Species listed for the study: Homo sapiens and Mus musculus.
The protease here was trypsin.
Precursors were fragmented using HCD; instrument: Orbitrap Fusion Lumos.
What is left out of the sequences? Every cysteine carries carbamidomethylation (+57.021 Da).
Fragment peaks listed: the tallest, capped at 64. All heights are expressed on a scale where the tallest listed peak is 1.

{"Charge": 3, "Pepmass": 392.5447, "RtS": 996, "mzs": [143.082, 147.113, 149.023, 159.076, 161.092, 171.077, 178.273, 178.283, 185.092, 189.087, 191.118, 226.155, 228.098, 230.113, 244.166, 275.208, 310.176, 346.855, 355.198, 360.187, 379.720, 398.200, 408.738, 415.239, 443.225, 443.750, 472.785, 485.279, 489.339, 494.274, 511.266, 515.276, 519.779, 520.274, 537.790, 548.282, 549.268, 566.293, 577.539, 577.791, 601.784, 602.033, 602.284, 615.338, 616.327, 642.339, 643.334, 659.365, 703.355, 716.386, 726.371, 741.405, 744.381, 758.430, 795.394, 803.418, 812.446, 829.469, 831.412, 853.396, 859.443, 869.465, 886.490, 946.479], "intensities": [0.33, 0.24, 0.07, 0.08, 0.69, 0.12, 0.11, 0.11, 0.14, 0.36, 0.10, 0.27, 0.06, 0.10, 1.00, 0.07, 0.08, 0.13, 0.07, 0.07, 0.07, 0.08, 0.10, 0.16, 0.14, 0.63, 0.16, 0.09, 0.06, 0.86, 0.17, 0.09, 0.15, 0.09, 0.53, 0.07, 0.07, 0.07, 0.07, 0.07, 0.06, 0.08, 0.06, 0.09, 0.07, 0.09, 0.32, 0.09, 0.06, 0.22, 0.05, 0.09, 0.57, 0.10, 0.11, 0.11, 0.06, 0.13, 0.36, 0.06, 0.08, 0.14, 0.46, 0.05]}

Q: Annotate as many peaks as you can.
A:
m/z 147.113: y1 +K
m/z 244.166: y2 +P
m/z 659.365: y5 +RMQ
m/z 758.430: y6 +V
m/z 379.720: y6++
m/z 829.469: y7 +A
m/z 415.239: y7++
m/z 886.490: y8 +G
m/z 443.750: y8++
m/z 494.274: y9++ +T
m/z 537.790: y10++ +S
m/z 189.087: b2 +TS
m/z 226.155: y2-H2O
m/z 355.198: y3-NH3
m/z 642.339: y5-NH3
m/z 741.405: y6-NH3
m/z 812.446: y7-NH3
m/z 869.465: y8-NH3
m/z 171.077: b2-H2O
m/z 161.092: a2
m/z 159.076: internal TG
m/z 230.113: internal TGA
m/z 515.276: internal VRMQ

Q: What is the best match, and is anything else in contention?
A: TSTGAVRMQPK, 0.99